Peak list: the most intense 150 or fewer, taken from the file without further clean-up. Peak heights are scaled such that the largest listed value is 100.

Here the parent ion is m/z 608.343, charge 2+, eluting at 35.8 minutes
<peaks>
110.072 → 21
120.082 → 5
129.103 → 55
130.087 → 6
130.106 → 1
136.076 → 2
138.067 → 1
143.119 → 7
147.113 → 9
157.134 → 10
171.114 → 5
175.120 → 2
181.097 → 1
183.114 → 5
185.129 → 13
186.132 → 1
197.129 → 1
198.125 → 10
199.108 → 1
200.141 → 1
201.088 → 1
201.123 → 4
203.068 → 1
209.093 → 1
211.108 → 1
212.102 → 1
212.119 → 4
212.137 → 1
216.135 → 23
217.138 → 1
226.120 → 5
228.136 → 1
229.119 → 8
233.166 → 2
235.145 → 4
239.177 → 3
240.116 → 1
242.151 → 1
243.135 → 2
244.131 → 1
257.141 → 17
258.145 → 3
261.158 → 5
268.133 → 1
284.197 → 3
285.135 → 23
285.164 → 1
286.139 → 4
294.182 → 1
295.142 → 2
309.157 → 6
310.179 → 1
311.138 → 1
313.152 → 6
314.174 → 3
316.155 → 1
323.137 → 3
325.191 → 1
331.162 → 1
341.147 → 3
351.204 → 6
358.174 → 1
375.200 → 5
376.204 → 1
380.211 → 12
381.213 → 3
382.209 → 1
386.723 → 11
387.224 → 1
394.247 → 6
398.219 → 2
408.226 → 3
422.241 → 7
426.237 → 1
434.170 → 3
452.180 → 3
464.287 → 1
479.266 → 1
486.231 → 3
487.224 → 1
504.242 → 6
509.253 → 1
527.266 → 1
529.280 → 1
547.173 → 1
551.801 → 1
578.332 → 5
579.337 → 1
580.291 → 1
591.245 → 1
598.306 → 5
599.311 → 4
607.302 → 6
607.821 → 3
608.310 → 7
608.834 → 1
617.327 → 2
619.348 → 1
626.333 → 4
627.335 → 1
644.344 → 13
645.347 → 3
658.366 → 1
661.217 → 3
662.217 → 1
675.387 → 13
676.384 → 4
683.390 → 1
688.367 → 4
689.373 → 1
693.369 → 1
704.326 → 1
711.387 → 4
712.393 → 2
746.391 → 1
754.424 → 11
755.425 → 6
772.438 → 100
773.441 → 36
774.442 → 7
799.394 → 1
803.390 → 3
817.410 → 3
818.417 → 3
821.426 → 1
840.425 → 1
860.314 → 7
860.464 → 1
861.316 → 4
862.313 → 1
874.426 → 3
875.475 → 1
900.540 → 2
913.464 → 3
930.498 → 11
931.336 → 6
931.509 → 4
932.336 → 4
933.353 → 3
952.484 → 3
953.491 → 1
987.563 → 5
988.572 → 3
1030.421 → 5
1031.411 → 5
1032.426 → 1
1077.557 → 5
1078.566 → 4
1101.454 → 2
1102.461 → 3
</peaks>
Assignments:
* 147.113 = y1
* 294.182 = y2
* 351.204 = y3
* 464.287 = y4
* 578.332 = y5
* 675.387 = y6
* 772.438 = y7
* 386.723 = y7^2
* 900.540 = y8
* 987.563 = y9
* 551.801 = y10^2
* 229.119 = b2
* 316.155 = b3
* 129.103 = y1-18
* 130.087 = y1-17
* 211.108 = b2-18
* 426.237 = b4-18
* 201.123 = a2
* 309.157 = int PPN
* 313.152 = int N[Deamidated]SK-18
* 325.191 = int PNI
* 331.162 = int N[Deamidated]SK
* 382.209 = int PNIG
* 422.241 = int PPNI
* 479.266 = int PPNIG
* 529.280 = int PNIGF
* 626.333 = int PPNIGF
* 120.082 = Imm-F
* 130.106 = y1-18 M+1
* 387.224 = y7^2 M+1
* 579.337 = y5 M+1
* 627.335 = int PPNIGF M+1
* 676.384 = y6 M+1
* 773.441 = y7 M+1
* 774.442 = y7 M+2
* 988.572 = y9 M+1
Interpretation: LN[Deamidated]SKPPNIGFK - 0.99
Elemental formula: C56H90N14O16
Calculated mass: 1214.6659 Da
Source protein: Developmentally-regulated GTP-binding protein 1 (DRG1, Q9Y295)
Residues: 172-182
Residues whose order the peaks leave open: none
Likely co-fragmented peptide: HFLEAIENNK, 2+, precursor 607.81. Ions: y2 261.158, b2 285.135, y3 375.200, b3 398.219, y4 504.242, b4 527.266, y5 617.327, y6 688.367, b6 711.387, y7 817.410, b7 840.425, y8 930.498, y9 1077.557

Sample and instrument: Sample origin: Homo sapiens. Protease used: trypsin. These are HCD spectra.